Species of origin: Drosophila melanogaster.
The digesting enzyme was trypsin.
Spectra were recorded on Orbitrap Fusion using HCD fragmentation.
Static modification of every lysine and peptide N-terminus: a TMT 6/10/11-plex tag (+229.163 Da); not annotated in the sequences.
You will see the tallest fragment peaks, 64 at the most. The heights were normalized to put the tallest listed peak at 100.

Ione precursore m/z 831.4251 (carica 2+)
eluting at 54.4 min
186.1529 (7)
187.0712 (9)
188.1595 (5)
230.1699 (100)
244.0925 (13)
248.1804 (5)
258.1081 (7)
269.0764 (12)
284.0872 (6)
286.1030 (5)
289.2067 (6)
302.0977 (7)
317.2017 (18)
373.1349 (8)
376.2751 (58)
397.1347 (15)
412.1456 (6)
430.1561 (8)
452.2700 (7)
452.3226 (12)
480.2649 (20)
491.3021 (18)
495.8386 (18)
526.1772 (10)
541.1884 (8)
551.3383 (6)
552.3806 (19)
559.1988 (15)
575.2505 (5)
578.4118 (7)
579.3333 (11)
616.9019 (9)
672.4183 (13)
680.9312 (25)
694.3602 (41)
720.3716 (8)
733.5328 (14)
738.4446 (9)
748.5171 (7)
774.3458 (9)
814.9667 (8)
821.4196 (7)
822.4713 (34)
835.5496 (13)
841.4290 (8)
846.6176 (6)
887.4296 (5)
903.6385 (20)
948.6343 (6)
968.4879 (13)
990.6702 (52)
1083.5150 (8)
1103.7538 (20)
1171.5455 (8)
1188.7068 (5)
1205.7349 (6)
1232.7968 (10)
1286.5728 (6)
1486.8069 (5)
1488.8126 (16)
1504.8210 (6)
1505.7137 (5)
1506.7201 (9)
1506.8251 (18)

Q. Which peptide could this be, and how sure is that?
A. SYVDFTNDDK [near certain, 99%]

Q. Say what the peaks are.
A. 230.1699 = cleaved tag; 289.2067 = a1; 317.2017 = b1; 376.2751 = y1; 452.2700 = a2; 480.2649 = b2; 491.3021 = y2; 551.3383 = a3; 579.3333 = b3; 694.3602 = b4; 720.3716 = y4; 821.4196 = y5; 841.4290 = b5; 968.4879 = y6; 1083.5150 = y7; 1171.5455 = b8; 1286.5728 = b9

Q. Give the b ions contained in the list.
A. b1, b2, b3, b4, b5, b8 and b9.